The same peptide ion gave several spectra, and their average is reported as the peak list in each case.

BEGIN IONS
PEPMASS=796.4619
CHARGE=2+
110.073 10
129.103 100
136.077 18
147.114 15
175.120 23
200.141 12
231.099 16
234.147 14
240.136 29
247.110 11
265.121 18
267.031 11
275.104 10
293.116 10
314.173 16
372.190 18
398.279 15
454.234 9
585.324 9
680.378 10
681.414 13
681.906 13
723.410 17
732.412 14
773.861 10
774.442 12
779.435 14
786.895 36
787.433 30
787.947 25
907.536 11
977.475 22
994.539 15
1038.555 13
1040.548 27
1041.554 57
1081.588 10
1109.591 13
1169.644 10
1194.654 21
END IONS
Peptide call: LGKVSIAKDTASVFR
Reliability: 0.90
Not ruled out: none
Modifications: none
Chemical formula: C71H122N20O21
Calculated mass: 1590.9093 Da
Protein's organism: Escherichia coli
Order taken from the database: L1-V4, S5-I6, A7-D9, T10-F14
Assigned peaks: 175.120 y1 | 680.378 y6 | 994.539 y9 | 1194.654 y11 | 398.279 b4 | 787.947 parent-NH3²⁺

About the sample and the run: The sample is from Escherichia coli. Method used for fragmentation: HCD.